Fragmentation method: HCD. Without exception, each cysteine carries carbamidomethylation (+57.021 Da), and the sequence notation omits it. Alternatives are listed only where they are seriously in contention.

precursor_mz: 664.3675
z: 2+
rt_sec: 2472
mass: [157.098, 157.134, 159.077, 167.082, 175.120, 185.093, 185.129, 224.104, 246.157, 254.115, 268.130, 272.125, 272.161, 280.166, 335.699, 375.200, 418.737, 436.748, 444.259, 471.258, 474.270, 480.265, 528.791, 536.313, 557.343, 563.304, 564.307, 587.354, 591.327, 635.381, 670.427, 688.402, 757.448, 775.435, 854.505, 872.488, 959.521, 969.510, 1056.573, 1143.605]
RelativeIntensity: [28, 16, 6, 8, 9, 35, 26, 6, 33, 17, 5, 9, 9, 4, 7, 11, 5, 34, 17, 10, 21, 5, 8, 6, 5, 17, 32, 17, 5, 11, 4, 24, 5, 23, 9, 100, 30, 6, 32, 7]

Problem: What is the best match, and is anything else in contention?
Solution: LASPSPSTLVEAR (confident, 99%)

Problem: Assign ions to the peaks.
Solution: 175.120 y1, 246.157 y2, 375.200 y3, 474.270 y4, 587.354 y5, 688.402 y6, 775.435 y7, 872.488 y8, 436.748 y8^2, 959.521 y9, 480.265 y9^2, 1056.573 y10, 528.791 y10^2, 1143.605 y11, 185.129 b2, 272.161 b3, 335.699 y6-H2O^2, 471.258 y9-H2O^2, 563.304 y11-H2O^2, 157.134 a2, 157.098 internal-SP-CO, 159.077 internal-AS, 167.082 internal-SP-H2O, 185.093 internal-SP, 254.115 internal-SPS-H2O, 272.125 internal-SPS

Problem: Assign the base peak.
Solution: You are looking at y8 at m/z 872.488, which corresponds to the last 8 residues (PSTLVEAR), charge 1+.

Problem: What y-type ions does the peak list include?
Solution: y1, y2, y3, y4, y5, y6, y7, y8, y9, y10 and y11.

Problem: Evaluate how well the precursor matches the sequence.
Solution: m/z calculated: 664.3644. Resulting error: +4.6 ppm.